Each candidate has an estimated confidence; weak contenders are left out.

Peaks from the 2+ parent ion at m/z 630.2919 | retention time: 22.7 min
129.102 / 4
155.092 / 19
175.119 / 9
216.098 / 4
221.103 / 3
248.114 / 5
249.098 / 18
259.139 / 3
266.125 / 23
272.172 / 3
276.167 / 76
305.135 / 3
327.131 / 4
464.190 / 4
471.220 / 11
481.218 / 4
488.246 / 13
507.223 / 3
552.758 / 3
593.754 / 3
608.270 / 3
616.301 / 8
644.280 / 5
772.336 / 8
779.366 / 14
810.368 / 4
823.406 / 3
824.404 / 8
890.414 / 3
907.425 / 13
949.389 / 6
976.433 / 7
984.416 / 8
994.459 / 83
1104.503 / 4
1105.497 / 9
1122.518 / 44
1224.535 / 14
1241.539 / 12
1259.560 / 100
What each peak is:
mz,ion
175.12,y(1)
216.10,internal QS
248.11,b(2)-H2O
249.10,b(2)-NH3
259.14,y(2)-NH3
266.13,b(2)
276.17,y(2)
464.19,b(4)-NH3
471.22,y(4)-NH3
481.22,b(4)
488.25,y(4)
507.22,internal QSQY
552.76,y(9)-H2O++
616.30,y(5)
644.28,b(5)
772.34,b(6)
779.37,y(6)
907.43,y(7)
984.42,b(8)
994.46,y(8)
1104.50,y(9)-H2O
1105.50,y(9)-NH3
1122.52,y(9)
Peptide call: HQSQYQPDTR, very strong, 99%
Elemental formula: C52H78N18O19
Intensity explained: 65%
Backbone bonds with an ion: 8 of 9

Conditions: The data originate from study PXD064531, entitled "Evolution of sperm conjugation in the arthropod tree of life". Recorded for this sample: organism: Cuerna striata; material: spermatostyles (pooled from several males); extract: SDS-PAGE gel slice, in-gel tryptic digest; fraction: gel slice 3. The proteins had been digested by trypsin. What were the spectra measured on? Orbitrap Fusion Lumos.